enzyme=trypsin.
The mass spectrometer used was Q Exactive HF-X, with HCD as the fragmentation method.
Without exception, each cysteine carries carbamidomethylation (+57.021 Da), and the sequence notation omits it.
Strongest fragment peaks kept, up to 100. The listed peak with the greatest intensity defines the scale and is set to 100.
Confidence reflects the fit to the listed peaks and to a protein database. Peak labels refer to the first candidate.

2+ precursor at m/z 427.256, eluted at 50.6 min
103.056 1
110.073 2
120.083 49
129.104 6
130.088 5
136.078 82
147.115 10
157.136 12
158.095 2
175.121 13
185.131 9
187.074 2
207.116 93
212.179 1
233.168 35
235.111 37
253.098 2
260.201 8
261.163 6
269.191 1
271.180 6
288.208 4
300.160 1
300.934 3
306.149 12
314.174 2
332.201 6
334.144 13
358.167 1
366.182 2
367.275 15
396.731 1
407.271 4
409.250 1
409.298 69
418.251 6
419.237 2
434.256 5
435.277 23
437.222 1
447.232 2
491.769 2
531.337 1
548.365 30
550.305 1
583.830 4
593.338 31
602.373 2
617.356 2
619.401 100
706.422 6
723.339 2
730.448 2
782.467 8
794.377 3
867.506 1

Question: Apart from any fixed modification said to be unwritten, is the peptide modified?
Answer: No modification to report.

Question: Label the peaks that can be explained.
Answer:
619.401: y5
207.116: a2
136.078: immonium Y
120.083: immonium F
235.111: b2
548.365: y4
435.277: y3
175.121: y1
157.136: int(AL-28)
306.149: b3
185.131: int(AL)
782.467: y6
332.201: int(ALF)
271.180: y2-17
418.251: precursor-18(2+)
288.208: y2
419.237: b4
602.373: y5-17
158.095: y1-17
531.337: y4-17

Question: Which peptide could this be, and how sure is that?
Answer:
* AYALFLR	99%
Apparently also in the isolation window: FIGEFLK (2+), giving y1 147.115, y2 260.201, b2 261.163, y3 407.271, b4 447.232, y5 593.338, y6 706.422